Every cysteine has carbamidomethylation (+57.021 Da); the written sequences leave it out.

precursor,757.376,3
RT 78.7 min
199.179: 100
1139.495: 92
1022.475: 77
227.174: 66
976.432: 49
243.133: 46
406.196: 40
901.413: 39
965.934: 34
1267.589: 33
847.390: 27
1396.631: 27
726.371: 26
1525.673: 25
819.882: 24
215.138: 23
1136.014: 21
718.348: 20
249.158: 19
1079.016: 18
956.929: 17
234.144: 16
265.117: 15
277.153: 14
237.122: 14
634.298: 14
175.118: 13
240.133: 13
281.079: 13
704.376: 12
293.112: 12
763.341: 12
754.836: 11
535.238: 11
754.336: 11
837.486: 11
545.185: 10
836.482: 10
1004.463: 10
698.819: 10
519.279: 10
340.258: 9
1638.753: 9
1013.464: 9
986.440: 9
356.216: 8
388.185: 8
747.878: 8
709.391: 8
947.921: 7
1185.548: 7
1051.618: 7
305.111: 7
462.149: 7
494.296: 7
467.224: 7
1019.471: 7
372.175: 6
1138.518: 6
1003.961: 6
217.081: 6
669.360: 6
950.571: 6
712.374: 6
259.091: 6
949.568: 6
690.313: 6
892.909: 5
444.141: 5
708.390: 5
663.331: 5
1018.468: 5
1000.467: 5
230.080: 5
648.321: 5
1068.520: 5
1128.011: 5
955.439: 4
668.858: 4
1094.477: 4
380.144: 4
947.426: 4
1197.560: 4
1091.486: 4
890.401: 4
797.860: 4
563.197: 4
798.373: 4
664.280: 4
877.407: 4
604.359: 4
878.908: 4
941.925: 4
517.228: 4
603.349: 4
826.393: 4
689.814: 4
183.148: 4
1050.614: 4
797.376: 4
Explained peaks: no assignments
Likeliest peptide: no confident match

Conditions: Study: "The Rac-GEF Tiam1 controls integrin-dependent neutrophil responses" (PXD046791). Sample from Mus musculus. The digestion used trypsin. Instrument and fragmentation method: Orbitrap Fusion Lumos, HCD.